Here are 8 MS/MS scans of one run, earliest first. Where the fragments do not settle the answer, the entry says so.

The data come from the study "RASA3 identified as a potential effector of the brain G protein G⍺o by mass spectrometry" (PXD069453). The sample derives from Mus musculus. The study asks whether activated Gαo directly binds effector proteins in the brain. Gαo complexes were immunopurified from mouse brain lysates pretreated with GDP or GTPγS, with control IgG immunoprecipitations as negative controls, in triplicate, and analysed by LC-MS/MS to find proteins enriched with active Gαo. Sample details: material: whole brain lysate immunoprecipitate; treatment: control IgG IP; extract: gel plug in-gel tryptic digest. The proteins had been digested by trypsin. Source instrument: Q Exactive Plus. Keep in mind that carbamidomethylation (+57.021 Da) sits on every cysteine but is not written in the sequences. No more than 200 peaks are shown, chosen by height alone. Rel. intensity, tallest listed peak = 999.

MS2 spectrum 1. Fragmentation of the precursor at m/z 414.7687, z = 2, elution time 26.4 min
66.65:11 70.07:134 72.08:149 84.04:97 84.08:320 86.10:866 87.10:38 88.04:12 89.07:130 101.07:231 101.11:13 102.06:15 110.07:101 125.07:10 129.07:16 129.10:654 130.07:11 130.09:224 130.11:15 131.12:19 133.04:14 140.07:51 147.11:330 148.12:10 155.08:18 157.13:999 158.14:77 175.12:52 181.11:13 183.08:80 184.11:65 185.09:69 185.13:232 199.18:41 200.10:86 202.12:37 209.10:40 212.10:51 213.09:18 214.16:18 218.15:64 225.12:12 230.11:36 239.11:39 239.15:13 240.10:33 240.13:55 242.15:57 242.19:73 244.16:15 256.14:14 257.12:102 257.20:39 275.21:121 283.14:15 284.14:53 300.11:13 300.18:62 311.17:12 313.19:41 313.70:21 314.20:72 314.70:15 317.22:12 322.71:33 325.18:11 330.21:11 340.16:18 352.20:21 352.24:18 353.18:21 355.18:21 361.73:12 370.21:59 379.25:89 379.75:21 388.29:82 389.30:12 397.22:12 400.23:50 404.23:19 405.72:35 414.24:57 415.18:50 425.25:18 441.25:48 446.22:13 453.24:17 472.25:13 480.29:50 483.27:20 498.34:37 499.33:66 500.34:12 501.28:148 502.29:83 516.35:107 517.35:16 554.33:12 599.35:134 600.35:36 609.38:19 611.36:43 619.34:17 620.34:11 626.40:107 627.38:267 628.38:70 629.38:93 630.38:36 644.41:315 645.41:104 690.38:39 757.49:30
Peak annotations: 147.11 = y1 +K; 275.21 = y2 +K; 388.29 = y3 +L; 516.35 = y4 +Q; 644.41 = y5 +Q; 322.71 = y5(2+); 757.49 = y6 +L; 379.25 = y6(2+); 185.13 = b2 +AL; 313.19 = b3 +Q; 441.25 = b4 +Q; 554.33 = b5 +L; 129.10 = y1-H2O; 130.09 = y1-NH3; 257.20 = y2-H2O; 498.34 = y4-H2O; 499.33 = y4-NH3; 627.38 = y5-NH3; 314.20 = y5-NH3(2+); 157.13 = a2; 214.16 = internal LQ-CO; 242.15 = internal LQ; 242.19 = internal LK; 257.12 = internal QQ; 370.21 = internal LQQ; 84.04 = immonium Q-NH3; 84.08 = immonium K-NH3; 86.10 = immonium L/I; 101.07 = immonium Q; 101.11 = immonium K; 87.10 = immonium L/I isotope; 130.11 = y1-H2O isotope; 148.12 = y1 isotope; 158.14 = a2 isotope; 314.70 = y5-NH3(2+) isotope; 379.75 = y6(2+) isotope; 389.30 = y3 isotope; 628.38 = y5-NH3 isotope; 645.41 = y5 isotope
Candidates:
- ALQQLKK: 0.99
Monoisotopic mass: 827.5229 Da
Bond coverage: 6 of 6
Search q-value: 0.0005
Protein: Unconventional myosin-XVIIIa (Myo18a, Q9JMH9)

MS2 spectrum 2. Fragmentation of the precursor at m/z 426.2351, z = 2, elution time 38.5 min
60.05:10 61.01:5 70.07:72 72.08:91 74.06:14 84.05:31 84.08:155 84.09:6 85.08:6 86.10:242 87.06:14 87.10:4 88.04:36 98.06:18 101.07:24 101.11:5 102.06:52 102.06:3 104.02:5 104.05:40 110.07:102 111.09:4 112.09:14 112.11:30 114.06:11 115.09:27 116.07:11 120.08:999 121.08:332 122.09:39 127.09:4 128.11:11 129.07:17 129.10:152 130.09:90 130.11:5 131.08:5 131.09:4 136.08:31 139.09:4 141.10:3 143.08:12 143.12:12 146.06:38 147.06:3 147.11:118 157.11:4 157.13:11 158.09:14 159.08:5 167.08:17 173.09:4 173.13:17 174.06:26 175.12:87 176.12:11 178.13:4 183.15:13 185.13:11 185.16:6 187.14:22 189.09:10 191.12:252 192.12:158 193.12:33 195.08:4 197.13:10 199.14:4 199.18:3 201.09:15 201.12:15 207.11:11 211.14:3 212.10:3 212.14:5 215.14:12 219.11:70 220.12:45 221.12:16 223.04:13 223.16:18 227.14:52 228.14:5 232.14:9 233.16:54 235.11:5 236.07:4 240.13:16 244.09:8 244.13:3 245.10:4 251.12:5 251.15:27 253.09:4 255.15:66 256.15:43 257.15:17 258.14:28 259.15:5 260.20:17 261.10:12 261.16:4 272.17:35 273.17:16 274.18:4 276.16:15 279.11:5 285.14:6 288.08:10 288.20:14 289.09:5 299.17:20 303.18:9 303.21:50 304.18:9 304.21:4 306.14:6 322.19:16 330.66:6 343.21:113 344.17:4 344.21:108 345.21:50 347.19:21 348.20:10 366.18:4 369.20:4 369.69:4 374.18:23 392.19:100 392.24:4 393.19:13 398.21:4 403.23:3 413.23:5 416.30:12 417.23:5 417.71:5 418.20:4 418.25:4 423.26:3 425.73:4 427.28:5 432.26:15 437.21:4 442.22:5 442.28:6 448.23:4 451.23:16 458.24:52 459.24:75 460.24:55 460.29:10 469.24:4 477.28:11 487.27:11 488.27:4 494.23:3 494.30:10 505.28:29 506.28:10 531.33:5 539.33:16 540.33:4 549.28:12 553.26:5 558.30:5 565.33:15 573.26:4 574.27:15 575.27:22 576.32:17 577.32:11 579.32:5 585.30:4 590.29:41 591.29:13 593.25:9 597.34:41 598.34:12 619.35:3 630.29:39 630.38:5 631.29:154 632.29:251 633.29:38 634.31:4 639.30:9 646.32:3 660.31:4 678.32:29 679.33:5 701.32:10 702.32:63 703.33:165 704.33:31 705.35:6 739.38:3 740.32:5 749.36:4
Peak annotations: 147.11 = y1 +K; 276.16 = y2 +E; 347.19 = y3 +A; 505.28 = b4; 576.32 = b5 +A; 705.35 = b6 +E; 129.10 = y1-H2O; 130.09 = y1-NH3; 258.14 = y2-H2O; 212.14 = b2-CH4SO; 487.27 = b4-H2O; 244.13 = b4-H2O(2+); 558.30 = b5-H2O; 101.11 = a1; 477.28 = a4; 417.23 = precursor-H2O(2+); 74.06 = immonium T; 84.05 = immonium E-H2O; 84.08 = immonium K-NH3; 102.06 = immonium E; 104.05 = immonium M; 85.08 = immonium K-NH3 isotope; 130.11 = y1-H2O isotope; 131.09 = y1-NH3 isotope; 259.15 = y2-H2O isotope; 348.20 = y3 isotope; 488.27 = b4-H2O isotope; 506.28 = b4 isotope; 577.32 = b5 isotope
Candidates:
- KM(+15.99)KTAEK: 0.90
Monoisotopic mass: 850.4582 Da
Bond coverage: 3 of 6
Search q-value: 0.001
Protein: KH homology domain-containing protein 4 (Khdc4, Q3TCX3)

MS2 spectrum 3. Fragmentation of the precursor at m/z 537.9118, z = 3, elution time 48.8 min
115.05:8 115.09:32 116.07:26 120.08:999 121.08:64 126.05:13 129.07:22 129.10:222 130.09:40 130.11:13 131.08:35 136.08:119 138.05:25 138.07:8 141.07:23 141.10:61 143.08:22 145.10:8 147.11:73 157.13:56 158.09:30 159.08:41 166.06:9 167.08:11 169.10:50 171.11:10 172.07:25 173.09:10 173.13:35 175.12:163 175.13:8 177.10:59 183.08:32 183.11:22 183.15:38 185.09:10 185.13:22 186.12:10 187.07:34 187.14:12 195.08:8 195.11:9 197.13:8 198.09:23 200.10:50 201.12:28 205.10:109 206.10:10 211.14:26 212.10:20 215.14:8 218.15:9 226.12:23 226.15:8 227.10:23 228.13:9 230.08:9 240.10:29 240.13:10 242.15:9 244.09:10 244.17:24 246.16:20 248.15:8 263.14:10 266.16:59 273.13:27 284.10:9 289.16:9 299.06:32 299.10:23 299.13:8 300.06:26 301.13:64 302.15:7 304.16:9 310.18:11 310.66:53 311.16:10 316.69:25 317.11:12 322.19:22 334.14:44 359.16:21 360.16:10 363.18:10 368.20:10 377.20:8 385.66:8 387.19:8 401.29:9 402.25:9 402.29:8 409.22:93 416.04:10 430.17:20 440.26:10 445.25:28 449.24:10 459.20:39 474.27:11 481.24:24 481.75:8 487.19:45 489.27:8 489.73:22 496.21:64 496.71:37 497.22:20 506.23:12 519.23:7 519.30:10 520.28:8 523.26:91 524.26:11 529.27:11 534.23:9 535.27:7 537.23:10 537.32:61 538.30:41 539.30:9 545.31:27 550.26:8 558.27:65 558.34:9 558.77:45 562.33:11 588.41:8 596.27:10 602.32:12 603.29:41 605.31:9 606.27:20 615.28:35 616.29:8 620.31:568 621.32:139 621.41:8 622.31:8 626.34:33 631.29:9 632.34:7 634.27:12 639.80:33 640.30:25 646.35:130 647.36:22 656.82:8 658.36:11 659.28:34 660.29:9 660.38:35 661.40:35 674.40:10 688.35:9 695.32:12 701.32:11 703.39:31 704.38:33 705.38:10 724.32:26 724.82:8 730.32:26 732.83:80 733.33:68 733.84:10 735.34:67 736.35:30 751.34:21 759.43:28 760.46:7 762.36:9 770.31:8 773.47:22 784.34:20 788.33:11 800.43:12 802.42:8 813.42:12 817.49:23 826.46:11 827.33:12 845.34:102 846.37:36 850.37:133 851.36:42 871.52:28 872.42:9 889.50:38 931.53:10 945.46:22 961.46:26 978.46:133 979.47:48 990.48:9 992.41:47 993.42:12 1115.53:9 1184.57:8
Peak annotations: 175.12 = y1 +R; 322.19 = y2 +F; 409.22 = y3 +S; 523.26 = y4 +N; 620.31 = y5 +P; 310.66 = y5(2+); 735.34 = y6 +D; 850.37 = y7 +D; 978.46 = y8 +K; 489.73 = y8(2+); 1115.53 = y9 +H; 558.27 = y9(2+); 639.80 = y10(2+) +Y; 732.83 = y12(2+) +GE; 205.10 = b2 +FG; 334.14 = b3 +E; 762.36 = b6 +YHK; 992.41 = b8 +DD; 496.71 = b8(2+); 158.09 = y1-NH3; 506.23 = y4-NH3; 603.29 = y5-NH3; 302.15 = y5-NH3(2+); 631.29 = y10-NH3(2+); 695.32 = y11-H2O(2+); 177.10 = a2; 159.08 = internal GE-CO; 187.07 = internal GE; 212.10 = internal PN; 266.16 = internal HK; 273.13 = internal YH-CO; 299.13 = internal PNS; 301.13 = internal YH; 359.16 = internal KDD; 430.17 = internal EYH; 487.19 = internal GEYH; 496.21 = internal HKDD; 120.08 = immonium F; 136.08 = immonium Y; 121.08 = immonium F isotope; 206.10 = b2 isotope; 311.16 = y5(2+) isotope; 360.16 = internal KDD isotope; 497.22 = internal HKDD isotope; 524.26 = y4 isotope; 558.77 = y9(2+) isotope; 621.32 = y5 isotope; 640.30 = y10(2+) isotope; 733.33 = y12(2+) isotope; 736.35 = y6 isotope; 851.36 = y7 isotope; 979.47 = y8 isotope; 993.42 = b8 isotope
Candidates:
- FGEYHKDDPNSFR: 0.99
Monoisotopic mass: 1610.7114 Da
Bond coverage: 12 of 12
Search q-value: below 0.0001
Protein: Protein transport protein Sec23A (Sec23a, Q01405)

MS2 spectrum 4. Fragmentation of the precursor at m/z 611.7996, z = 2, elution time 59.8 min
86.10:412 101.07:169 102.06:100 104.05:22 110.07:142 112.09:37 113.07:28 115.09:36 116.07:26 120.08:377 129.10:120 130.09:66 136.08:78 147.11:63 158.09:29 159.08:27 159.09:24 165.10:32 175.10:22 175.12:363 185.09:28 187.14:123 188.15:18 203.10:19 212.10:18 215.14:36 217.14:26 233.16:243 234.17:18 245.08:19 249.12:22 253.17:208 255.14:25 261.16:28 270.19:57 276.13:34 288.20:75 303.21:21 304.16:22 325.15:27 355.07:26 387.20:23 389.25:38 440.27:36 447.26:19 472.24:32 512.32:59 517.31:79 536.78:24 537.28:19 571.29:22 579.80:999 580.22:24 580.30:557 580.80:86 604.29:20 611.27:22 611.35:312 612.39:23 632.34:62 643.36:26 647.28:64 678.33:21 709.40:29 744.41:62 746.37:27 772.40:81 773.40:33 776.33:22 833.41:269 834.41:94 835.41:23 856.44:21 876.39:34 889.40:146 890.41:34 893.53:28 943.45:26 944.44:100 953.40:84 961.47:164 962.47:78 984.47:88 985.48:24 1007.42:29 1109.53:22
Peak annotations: 175.12 = y1 +R; 304.16 = y2 +E; 953.40 = y7; 270.19 = b2 +LR; 512.32 = b4 +LE; 643.36 = b5 +M; 772.40 = b6 +E; 158.09 = y1-NH3; 387.20 = y3-CH4SO; 647.28 = y5-CH4SO; 776.33 = y6-CH4SO; 889.40 = y7-CH4SO; 253.17 = b2-NH3; 744.41 = a6; 579.80 = precursor-CH4SO(2+); 86.10 = immonium L/I; 102.06 = immonium E; 104.05 = immonium M; 112.09 = immonium R-NH3; 580.30 = precursor-CH4SO(2+) isotope; 580.80 = precursor-CH4SO(2+) 2nd isotope; 773.40 = b6 isotope; 890.41 = y7-CH4SO isotope
Candidates:
- LRLEMEM(+15.99)ER: 0.98
Monoisotopic mass: 1221.5846 Da
Bond coverage: 6 of 8
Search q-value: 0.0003
Protein: Unconventional myosin-XVIIIa (Myo18a, Q9JMH9)

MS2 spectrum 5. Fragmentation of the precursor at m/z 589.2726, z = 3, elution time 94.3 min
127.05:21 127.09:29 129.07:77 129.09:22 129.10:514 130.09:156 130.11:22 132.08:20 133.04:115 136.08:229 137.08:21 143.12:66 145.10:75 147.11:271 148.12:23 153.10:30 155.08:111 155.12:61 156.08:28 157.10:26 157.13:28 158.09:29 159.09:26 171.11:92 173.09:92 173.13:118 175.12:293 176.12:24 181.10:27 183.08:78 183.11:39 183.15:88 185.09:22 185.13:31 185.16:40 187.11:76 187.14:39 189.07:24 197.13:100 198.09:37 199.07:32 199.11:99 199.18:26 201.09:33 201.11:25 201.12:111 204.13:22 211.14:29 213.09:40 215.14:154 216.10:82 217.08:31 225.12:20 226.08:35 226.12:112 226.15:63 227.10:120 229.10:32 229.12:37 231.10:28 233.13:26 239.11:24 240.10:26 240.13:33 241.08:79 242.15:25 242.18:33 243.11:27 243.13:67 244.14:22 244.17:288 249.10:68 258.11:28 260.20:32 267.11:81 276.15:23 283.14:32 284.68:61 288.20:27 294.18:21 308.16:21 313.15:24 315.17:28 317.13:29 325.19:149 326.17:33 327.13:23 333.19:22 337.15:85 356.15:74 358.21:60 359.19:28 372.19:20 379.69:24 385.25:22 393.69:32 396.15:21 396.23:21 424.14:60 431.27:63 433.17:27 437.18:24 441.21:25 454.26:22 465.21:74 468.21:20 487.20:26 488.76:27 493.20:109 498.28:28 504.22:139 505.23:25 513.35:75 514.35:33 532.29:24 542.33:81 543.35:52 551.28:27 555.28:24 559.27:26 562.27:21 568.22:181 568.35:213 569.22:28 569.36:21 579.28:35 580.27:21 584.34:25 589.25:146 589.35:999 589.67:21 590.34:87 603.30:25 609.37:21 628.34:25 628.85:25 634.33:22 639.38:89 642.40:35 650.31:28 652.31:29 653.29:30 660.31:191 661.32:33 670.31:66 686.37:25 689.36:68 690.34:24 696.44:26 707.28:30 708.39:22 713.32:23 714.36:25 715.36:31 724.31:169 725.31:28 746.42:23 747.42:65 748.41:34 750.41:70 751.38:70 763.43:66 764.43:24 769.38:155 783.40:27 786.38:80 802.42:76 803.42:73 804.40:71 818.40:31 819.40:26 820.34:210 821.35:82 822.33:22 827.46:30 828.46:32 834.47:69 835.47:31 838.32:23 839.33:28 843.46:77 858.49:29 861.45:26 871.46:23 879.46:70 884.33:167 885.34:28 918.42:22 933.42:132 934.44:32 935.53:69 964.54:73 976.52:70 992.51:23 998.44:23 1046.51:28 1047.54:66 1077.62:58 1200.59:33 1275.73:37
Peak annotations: 175.12 = y1 +R; 437.18 = y3 +M(+15.99)D; 568.22 = y4 +M; 724.31 = y6 +GV; 884.33 = y7 +C; 173.09 = b2 +TA; 670.31 = b7; 769.38 = b8 +V; 158.09 = y1-NH3; 504.22 = y4-CH4SO; 603.30 = y5-CH4SO; 660.31 = y6-CH4SO; 707.28 = y6-NH3; 820.34 = y7-CH4SO; 933.42 = y8-CH4SO; 155.08 = b2-H2O; 652.31 = b7-H2O; 653.29 = b7-NH3; 145.10 = a2; 133.04 = immonium C(cam); 176.12 = y1 isotope; 505.23 = y4-CH4SO isotope; 569.22 = y4 isotope; 661.32 = y6-CH4SO isotope; 725.31 = y6 isotope; 885.34 = y7 isotope
Candidates:
- TAGPQSQVLCGVMM(+15.99)DR: 0.50
- TAGPQSQVLCGVM(+15.99)MDR: 0.40
Too few site-determining ions to place the modification firmly.
Protein: Alpha-adducin (Add1, Q9QYC0)

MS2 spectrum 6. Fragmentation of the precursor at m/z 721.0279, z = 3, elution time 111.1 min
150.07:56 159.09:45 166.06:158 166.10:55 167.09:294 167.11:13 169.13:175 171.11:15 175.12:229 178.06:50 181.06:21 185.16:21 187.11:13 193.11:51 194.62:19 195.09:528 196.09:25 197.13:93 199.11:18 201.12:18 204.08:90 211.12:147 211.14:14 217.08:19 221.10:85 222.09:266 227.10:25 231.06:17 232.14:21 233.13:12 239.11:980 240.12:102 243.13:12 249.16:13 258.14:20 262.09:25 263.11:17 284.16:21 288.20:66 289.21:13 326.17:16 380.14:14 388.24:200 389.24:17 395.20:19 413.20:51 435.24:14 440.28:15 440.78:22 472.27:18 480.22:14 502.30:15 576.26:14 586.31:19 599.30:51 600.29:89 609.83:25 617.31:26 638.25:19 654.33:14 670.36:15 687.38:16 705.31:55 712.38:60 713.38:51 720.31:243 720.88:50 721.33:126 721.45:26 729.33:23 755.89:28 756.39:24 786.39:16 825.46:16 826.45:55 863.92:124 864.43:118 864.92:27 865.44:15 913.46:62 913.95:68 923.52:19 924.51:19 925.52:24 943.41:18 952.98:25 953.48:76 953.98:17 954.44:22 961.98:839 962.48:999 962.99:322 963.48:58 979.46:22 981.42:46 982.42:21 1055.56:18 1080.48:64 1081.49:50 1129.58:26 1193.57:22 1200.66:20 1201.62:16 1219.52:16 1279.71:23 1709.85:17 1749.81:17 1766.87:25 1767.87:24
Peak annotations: 175.12 = y1 +R; 388.24 = y3 +GR; 194.62 = y3(2+); 617.31 = y6 +GGD; 609.83 = y11(2+); 755.89 = y13(2+) +YE; 863.92 = y15(2+) +SE; 913.46 = y16(2+) +V; 961.98 = y17(2+) +P; 239.11 = b2 +TH; 435.24 = b4 +PV; 943.41 = b8; 1219.52 = b10 +FE; 243.13 = y4-H2O(2+); 599.30 = y6-H2O; 600.29 = y6-NH3; 712.38 = y7-H2O; 826.45 = y8-NH3; 925.52 = y9-NH3; 1201.62 = y11-NH3; 952.98 = y17-H2O(2+); 221.10 = b2-H2O; 211.12 = a2; 169.13 = internal PV-CO; 171.11 = internal IG; 187.11 = internal VS; 197.13 = internal PV; 217.08 = internal SE; 284.16 = internal PVS; 380.14 = internal SEY; 413.20 = internal PVSE; 705.31 = internal PVSEYE; 240.12 = b2 isotope; 389.24 = y3 isotope; 756.39 = y13(2+) isotope; 864.43 = y15(2+) isotope; 864.92 = y15(2+) 2nd isotope; 913.95 = y16(2+) isotope; 962.48 = y17(2+) isotope; 962.99 = y17(2+) 2nd isotope
Candidates:
- THPVSEYEFEVIIGGDGRR: 0.99
Monoisotopic mass: 2160.0600 Da
Bond coverage: 9 of 18
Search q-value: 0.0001
Protein: [F-actin]-monooxygenase MICAL3 (Mical3, Q8CJ19)

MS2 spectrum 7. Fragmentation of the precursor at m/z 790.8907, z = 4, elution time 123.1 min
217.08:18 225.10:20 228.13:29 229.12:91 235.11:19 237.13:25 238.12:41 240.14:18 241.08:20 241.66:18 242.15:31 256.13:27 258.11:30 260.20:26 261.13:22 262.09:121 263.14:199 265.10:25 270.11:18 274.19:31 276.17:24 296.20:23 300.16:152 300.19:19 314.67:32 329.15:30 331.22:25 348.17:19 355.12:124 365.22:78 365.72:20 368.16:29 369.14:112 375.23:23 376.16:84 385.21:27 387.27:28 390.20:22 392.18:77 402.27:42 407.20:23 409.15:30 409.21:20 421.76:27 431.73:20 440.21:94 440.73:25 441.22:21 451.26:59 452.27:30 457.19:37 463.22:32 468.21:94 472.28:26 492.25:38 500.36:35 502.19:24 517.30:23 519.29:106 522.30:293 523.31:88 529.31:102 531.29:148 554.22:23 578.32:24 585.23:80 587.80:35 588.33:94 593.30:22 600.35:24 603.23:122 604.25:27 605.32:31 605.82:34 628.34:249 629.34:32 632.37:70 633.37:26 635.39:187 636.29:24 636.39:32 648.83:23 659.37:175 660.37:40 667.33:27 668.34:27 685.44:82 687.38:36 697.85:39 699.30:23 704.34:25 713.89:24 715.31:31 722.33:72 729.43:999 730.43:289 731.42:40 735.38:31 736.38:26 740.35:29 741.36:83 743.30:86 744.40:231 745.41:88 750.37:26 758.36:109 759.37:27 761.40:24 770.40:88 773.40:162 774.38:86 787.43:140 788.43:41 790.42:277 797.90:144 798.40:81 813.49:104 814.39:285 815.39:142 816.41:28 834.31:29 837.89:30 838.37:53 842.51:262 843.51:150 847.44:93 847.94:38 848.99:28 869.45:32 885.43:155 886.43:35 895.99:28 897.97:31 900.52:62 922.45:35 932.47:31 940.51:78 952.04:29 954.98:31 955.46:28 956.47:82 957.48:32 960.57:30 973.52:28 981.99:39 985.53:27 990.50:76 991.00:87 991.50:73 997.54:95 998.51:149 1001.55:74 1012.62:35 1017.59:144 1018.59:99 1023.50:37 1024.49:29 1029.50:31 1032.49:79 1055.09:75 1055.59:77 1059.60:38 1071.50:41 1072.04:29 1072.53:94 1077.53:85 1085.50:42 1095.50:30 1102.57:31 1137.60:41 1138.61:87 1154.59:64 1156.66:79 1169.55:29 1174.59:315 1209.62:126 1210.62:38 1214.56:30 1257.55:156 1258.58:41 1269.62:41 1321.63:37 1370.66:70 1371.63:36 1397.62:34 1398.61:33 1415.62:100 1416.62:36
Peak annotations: 260.20 = y2 +IK; 402.27 = y4 +AA; 517.30 = y5 +D; 588.33 = y6 +A; 659.37 = y7 +A; 787.43 = y8 +Q; 900.52 = y9 +L; 1001.55 = y10 +T; 578.32 = y12(2+) +PG; 329.15 = b3 +QAE; 1029.50 = b10; 770.40 = y8-NH3; 385.21 = y8-H2O(2+); 1138.61 = y12-NH3; 368.16 = b4-H2O; 369.14 = b4-NH3; 468.21 = b5-NH3; 667.33 = b7-H2O; 668.34 = b7-NH3; 1071.50 = b20-H2O(2+); 1371.63 = b26-NH3(2+); 788.43 = y8 isotope
Candidates:
- QAEGVLSSQEYVLSHTEM(+15.99)PGTLQAADAAIK: 0.90
Monoisotopic mass: 3159.5394 Da
Bond coverage: 11 of 29
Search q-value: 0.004
Protein: Spectrin beta chain (Sptbn2, Q68FG2)

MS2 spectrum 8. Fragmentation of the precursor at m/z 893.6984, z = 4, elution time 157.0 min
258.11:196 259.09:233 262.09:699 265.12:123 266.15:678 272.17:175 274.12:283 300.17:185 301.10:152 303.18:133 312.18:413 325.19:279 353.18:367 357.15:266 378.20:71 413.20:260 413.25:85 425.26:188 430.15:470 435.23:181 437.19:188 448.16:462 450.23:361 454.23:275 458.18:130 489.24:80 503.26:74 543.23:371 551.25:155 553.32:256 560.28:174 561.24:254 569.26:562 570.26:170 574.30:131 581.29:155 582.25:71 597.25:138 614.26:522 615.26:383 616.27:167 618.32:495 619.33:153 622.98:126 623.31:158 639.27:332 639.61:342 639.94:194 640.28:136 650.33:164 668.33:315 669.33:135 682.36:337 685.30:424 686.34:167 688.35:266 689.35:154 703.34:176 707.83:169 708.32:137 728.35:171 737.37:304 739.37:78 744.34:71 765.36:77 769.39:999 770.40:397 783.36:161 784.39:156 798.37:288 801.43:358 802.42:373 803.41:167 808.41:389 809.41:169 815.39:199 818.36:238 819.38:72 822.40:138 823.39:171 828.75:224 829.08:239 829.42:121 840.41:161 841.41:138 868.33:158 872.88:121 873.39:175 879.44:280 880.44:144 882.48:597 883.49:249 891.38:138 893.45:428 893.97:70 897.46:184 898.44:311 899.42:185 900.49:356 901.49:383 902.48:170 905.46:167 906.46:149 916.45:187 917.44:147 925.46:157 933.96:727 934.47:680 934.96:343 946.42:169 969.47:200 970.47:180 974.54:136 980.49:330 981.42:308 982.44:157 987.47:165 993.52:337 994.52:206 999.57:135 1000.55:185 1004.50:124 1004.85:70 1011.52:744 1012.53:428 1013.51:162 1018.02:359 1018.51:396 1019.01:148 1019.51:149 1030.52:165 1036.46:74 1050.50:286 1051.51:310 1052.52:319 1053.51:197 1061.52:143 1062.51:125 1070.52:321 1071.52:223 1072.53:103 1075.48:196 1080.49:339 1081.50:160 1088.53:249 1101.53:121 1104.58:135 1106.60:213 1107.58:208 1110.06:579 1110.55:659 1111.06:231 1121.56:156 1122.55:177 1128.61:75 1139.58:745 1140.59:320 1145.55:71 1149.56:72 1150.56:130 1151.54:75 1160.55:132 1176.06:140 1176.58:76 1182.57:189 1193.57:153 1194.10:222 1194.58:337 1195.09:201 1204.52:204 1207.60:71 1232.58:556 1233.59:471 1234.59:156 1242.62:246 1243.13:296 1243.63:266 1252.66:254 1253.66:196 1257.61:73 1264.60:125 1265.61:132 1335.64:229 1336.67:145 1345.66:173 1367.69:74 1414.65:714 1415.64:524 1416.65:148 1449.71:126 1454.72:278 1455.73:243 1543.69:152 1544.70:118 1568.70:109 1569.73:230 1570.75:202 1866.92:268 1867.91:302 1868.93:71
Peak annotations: 312.18 = y2 +HR; 425.26 = y3 +I; 553.32 = y4 +Q; 682.36 = y5 +E; 769.39 = y6 +S; 882.48 = y7 +L; 1011.52 = y8 +E; 1139.58 = y9 +Q; 1252.66 = y10 +I; 1367.69 = y11 +D; 1454.72 = y12 +S; 1569.73 = y13 +D; 1866.92 = y16 +PSL; 933.96 = y16(2+); 622.98 = y16(3+); 969.47 = y17(2+) +A; 1018.02 = y18(2+) +P; 1061.52 = y19(2+) +S; 1110.06 = y20(2+) +P; 1194.10 = y22(2+) +PA; 1242.62 = y23(2+) +P; 828.75 = y23(3+); 1101.53 = y30(3+); 840.41 = b8; 987.47 = b9 +F; 1088.53 = b10 +T; 993.52 = y8-H2O; 1121.56 = y9-H2O; 1122.55 = y9-NH3; 618.32 = y10-NH3(2+); 925.46 = y16-NH3(2+); 1052.52 = y19-H2O(2+); 822.40 = b8-H2O; 823.39 = b8-NH3; 1070.52 = b10-H2O; 1264.60 = b12-H2O; 1265.61 = b12-NH3; 1335.64 = b13-H2O; 266.15 = internal PPA; 325.19 = internal PLN; 353.18 = internal PAPS; 413.20 = internal PSLD; 450.23 = internal PPAPS; 454.23 = internal PLNE; 569.26 = internal PLNED; 581.29 = internal PAPSLD; 615.26 = internal PSLDSD; 668.33 = internal PLNEDV; 570.26 = internal PLNED isotope; 616.27 = internal PSLDSD isotope; 669.33 = internal PLNEDV isotope; 770.40 = y6 isotope; 841.41 = b8 isotope; 883.49 = y7 isotope; 934.47 = y16(2+) isotope; 934.96 = y16(2+) 2nd isotope; 994.52 = y8-H2O isotope; 1012.53 = y8 isotope; 1018.51 = y18(2+) isotope; 1019.01 = y18(2+) 2nd isotope; 1019.51 = y18(2+) 3rd isotope; 1071.52 = b10-H2O isotope; 1110.55 = y20(2+) isotope; 1111.06 = y20(2+) 2nd isotope; 1243.13 = y23(2+) isotope; 1243.63 = y23(2+) 2nd isotope; 1253.66 = y10 isotope; 1455.73 = y12 isotope; 1867.91 = y16 isotope; 1868.93 = y16 2nd isotope
Candidates:
- TAPLNEDVFTPPAPSPAPSLDSDIQELSEQIHR: 0.99
Monoisotopic mass: 3570.7478 Da
Bond coverage: 22 of 32
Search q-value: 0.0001
Protein: Period circadian protein homolog 1 (Per1, O35973)